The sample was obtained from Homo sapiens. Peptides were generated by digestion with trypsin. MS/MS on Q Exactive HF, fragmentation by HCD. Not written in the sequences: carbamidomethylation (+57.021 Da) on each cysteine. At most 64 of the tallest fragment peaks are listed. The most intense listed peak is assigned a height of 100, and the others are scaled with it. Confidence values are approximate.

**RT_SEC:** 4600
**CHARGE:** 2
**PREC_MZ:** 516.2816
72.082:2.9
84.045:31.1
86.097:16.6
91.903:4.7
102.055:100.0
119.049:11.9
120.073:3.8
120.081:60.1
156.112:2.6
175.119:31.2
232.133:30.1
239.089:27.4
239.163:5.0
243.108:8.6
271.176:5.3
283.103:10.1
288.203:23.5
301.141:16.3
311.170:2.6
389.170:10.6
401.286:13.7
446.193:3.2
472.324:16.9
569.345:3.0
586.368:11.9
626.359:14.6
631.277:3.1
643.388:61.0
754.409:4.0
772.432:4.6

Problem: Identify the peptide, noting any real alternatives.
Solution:
#1 TEASGNIAIR | 90%

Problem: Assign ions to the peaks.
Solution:
ion	m/z
immonium E-H2O	84.045
immonium L/I	86.097
immonium E	102.055
y1	175.119
y2-NH3	271.176
y2	288.203
b4	389.170
b5	446.193
y4	472.324
y5-NH3	569.345
y5	586.368
y6-NH3	626.359
y6	643.388

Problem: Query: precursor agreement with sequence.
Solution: With a calculated m/z of 516.2776, the error comes to +7.7 ppm.